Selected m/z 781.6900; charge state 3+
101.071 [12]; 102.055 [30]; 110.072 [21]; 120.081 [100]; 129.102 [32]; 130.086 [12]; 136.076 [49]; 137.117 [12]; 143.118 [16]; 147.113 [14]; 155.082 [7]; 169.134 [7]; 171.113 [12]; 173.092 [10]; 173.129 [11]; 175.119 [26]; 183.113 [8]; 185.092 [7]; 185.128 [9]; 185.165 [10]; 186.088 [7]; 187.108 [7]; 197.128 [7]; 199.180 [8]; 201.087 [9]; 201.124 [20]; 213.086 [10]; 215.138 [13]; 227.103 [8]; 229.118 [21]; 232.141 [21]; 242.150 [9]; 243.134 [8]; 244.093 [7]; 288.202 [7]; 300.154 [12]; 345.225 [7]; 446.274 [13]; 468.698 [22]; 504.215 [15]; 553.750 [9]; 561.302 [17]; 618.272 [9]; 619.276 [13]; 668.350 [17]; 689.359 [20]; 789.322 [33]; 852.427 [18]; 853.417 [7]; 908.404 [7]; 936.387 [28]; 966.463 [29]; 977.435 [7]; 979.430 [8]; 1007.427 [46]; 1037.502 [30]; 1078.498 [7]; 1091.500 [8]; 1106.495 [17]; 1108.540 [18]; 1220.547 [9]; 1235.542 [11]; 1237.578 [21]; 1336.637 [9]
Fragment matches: 175.119 (y1 +R), 232.141 (y2 +G), 345.225 (y3 +I), 446.274 (y4 +T), 561.302 (y5 +D), 689.359 (y6 +Q), 852.427 (y7 +Y), 966.463 (y8 +N), 1037.502 (y9 +A), 1108.540 (y10 +A), 1237.578 (y11 +E), 789.322 (b6), 936.387 (b7 +F), 468.698 (b7^2), 1007.427 (b8 +A), 504.215 (b8^2), 1106.495 (b9 +V), 553.750 (b9^2), 1235.542 (b10 +E), 618.272 (b10^2), 1220.547 (y11-NH3), 979.430 (a8), 1078.498 (a9), 143.118 (AV-CO internal), 171.113 (AV internal), 173.092 (EA-CO internal), 186.088 (AN internal), 197.128 (TI-H2O internal), 201.087 (EA internal), 201.124 (VE-CO internal), 215.138 (TI internal), 229.118 (VE internal), 244.093 (EN internal), 300.154 (AVE internal), 101.071 (Q immonium), 102.055 (E immonium), 120.081 (F immonium), 136.076 (Y immonium)
Candidate: REMEENFAVEAANYQDTIGR [very strong, 99%]
Modified residues: none | Molecular formula: C98H151N29O36S | Calculated monoisotopic mass: 2342.0597 Da | Explained intensity: 73% | Bond coverage: 14 of 19 | Protein: Vimentin (VIM, P08670) | Taxon: Homo sapiens

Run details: The specimen is from Homo sapiens. Conditions of this sample: material: formalin-fixed paraffin-embedded tumor tissue; clinical group: diffuse large B-cell lymphoma; mixed: patient tumor and super-SILAC cell line standard; extract: tryptic peptides, strong anion exchange fractionation. Tandem mass spectra were obtained by HCD.